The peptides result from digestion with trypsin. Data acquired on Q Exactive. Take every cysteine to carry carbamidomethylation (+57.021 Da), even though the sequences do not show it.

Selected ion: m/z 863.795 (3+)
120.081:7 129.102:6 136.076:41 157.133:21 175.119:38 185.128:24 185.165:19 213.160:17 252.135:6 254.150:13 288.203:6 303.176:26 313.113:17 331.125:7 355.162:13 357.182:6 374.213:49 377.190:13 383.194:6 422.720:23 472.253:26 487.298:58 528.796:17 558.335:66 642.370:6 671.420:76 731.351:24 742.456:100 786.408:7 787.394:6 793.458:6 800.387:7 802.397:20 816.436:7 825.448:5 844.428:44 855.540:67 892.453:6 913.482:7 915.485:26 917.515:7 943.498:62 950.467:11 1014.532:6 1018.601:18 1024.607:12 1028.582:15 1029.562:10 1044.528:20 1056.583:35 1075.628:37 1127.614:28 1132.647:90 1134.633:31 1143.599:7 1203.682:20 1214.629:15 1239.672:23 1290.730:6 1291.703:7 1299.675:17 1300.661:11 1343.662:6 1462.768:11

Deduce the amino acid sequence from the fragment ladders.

Since the precursor at m/z 863.795 has charge 3+, its neutral mass is 2588.363 Da.

y ladder, read from the C-terminal end, beginning with water plus a proton (19.018):
y1 175.119: +156.101 = R
y2 303.176: +128.057 = Q
y3 374.213: +71.037 = A
y4 487.298: +113.085 = L/I
y5 558.335: +71.037 = A
y6 671.420: +113.085 = L/I
y7 742.456: +71.036 = A
y8 855.540: +113.084 = L/I
y9 1018.601: +163.061 = Y
y10 1075.628: +57.027 = G
y11 1132.647: +57.019 = G
y12 1203.682: +71.035 = A
y 1462.768: +259.086 = a gap that may be C(+57.02) + V, or M + Q (this step gives no order)
From the final y ion to the whole peptide (MH+): 1126.60 = a gap, left open

b series from the N-terminal end, starting value H+ (1.007):
b 377.190: +376.183 = a gap, left open
b 731.351: +354.161 = a gap, left open
b 844.428: +113.077 = L/I
b 943.498: +99.070 = V
b 1056.583: +113.085 = L/I
b 1127.614: +71.031 = A
b 1299.675: +172.061 = a gap that may be D + G (this step gives no order)

From b 1299.675, y 1203.682 and the neutral mass: 87.02 = S

That gives [376.183 Da][354.161 Da]LVLA[172.061 Da]SAGGYLALALAQR; these steps do not settle the rest. L is written for L/I.

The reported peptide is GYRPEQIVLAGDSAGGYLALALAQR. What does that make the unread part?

GYR accounts for the 376.183 gap (calc. 376.186).
PEQ accounts for the 354.161 gap (calc. 354.154).
GD accounts for the 172.061 gap (calc. 172.048).
Whole peptide: calculated 2588.371 Da, measured 2588.363.

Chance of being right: 99%
Explained peaks: Y immonium (136.076), internal-LA-CO (157.133), y(1) (175.119), internal-LA (185.128), internal-IV-CO (185.165), internal-IV (213.160), y(2) (303.176), internal-AGDS (331.125), internal-PEQ (355.162), internal-LAGD (357.182), y(3) (374.213), b(3) (377.190), b(7)^2+ (422.720), b(8)^2+ (472.253), y(4) (487.298), b(9)^2+ (528.796), y(5) (558.335), y(6) (671.420), b(6) (731.351), y(7) (742.456), a(7) (816.436), b(7) (844.428), y(8) (855.540), b(8) (943.498), y(9) (1018.601), a(9) (1028.582), b(9) (1056.583), y(10) (1075.628), b(10) (1127.614), y(11) (1132.647), y(12) (1203.682), b(12) (1299.675), b(12) isotope (1300.661), y(15) (1462.768)